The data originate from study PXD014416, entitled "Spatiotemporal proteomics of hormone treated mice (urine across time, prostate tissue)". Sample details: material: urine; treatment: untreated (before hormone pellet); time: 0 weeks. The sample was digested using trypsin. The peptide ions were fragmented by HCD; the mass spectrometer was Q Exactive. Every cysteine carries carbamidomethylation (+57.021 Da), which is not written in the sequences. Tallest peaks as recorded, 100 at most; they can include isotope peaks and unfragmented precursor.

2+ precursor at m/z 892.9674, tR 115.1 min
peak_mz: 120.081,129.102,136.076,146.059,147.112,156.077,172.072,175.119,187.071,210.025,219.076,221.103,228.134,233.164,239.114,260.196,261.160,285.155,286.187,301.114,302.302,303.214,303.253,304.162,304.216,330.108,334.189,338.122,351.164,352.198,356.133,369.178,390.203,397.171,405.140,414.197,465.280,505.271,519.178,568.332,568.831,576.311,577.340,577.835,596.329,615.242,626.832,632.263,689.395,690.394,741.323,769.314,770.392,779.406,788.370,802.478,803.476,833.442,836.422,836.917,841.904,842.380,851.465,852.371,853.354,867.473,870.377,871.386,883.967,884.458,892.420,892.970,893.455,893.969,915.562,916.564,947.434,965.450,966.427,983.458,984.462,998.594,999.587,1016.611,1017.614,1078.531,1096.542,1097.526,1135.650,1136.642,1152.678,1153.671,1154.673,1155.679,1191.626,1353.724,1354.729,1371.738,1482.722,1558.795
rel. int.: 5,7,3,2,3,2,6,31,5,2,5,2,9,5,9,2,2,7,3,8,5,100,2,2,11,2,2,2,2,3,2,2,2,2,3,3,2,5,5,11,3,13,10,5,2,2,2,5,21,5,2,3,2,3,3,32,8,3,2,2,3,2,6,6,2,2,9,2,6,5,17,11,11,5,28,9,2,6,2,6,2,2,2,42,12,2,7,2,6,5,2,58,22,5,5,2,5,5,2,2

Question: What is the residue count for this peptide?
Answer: Its length is 15 residues.

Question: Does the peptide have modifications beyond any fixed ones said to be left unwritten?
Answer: Yes, this peptide has dioxidation on W5.

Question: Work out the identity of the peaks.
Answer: y1+ 175.119, y2+ 303.214, y4+ 505.271, y5+ 576.311, y6+ 689.395, y7+ 802.478, y8+ 915.562, y9+ 1016.611, y10+ 1153.671, y10++ 577.340, y11+ 1371.738, y13++ 779.406, y14++ 836.422, b2+ 228.134, b3+ 285.155, b4+ 414.197, b5+ 632.263, b7+ 870.377, b8+ 983.458, b9+ 1096.542, b13+ 1482.722, y2-NH3+ 286.187, y9-H2O+ 998.594, y10-H2O+ 1135.650, y10-H2O++ 568.332, y11-H2O+ 1353.724, y13-H2O++ 770.392, b4-NH3+ 397.171, b5-NH3+ 615.242, b7-H2O+ 852.371, b7-NH3+ 853.354, b8-H2O+ 965.450, b8-NH3+ 966.427, b9-H2O+ 1078.531, b10-H2O+ 1191.626, a7+ 842.380, parent-H2O++ 883.967, parent++ 892.970, int NG 172.072, int GE 187.071, int HT-H2O 221.103, int HT 239.114, int NGE 301.114, int HTI-H2O 334.189, int HTI 352.198, int W[+31.9898]H 356.133, int GEW[+31.9898] 405.140, int HTII 465.280, y2+ isotope 304.216, y10-H2O++ isotope 568.831, y6+ isotope 690.394, y7+ isotope 803.476, y14++ isotope 836.917, b7+ isotope 871.386, y8+ isotope 916.564, b8+ isotope 984.462, y9+ isotope 1017.614, y10+ isotope 1154.673, y10+ 2nd isotope 1155.679

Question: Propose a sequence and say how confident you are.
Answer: INGEW[+31.9898]HTIILASDKR (prob. 90%)

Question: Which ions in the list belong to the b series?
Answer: b2, b3, b4, b5, b7, b8, b9 and b13.